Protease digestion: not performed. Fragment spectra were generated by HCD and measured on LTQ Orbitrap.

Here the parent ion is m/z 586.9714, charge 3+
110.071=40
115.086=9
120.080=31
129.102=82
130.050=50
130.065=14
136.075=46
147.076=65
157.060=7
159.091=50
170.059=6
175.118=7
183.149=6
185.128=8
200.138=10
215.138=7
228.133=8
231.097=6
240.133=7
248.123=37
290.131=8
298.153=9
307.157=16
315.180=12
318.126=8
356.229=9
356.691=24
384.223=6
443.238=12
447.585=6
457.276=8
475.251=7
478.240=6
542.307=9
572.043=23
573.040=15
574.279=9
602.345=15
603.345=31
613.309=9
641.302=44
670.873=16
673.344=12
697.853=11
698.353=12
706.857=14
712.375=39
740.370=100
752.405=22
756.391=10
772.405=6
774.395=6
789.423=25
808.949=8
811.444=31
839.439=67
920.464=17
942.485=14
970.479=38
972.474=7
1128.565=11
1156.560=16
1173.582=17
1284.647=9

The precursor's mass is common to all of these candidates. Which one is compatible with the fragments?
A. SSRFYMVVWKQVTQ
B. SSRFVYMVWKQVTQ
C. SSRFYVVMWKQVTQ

Answer C: SSRFYVVMWKQVTQ.

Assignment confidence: confident, 99%
Interpreted peaks:
* 147.076 = y1
* 248.123 = y2
* 475.251 = y4
* 603.345 = y5
* 789.423 = y6
* 920.464 = y7
* 478.240 = b4
* 641.302 = b5
* 740.370 = b6
* 839.439 = b7
* 970.479 = b8
* 1156.560 = b9
* 1284.647 = b10
* 706.857 = b11++
* 756.391 = b12++
* 130.050 = y1-NH3
* 231.097 = y2-NH3
* 157.060 = b2-H2O
* 697.853 = b11-H2O++
* 698.353 = b11-NH3++
* 613.309 = a5
* 712.375 = a6
* 811.444 = a7
* 942.485 = a8
* 1128.565 = a9
* 200.138 = internal QV-CO
* 228.133 = internal QV
* 290.131 = internal MW-CO
* 315.180 = internal WK
* 318.126 = internal MW
* 356.229 = internal KQV
* 443.238 = internal WKQ
* 457.276 = internal KQVT
* 542.307 = internal WKQV
* 574.279 = internal MWKQ
* 120.080 = Imm-F
* 136.075 = Imm-Y
* 159.091 = Imm-W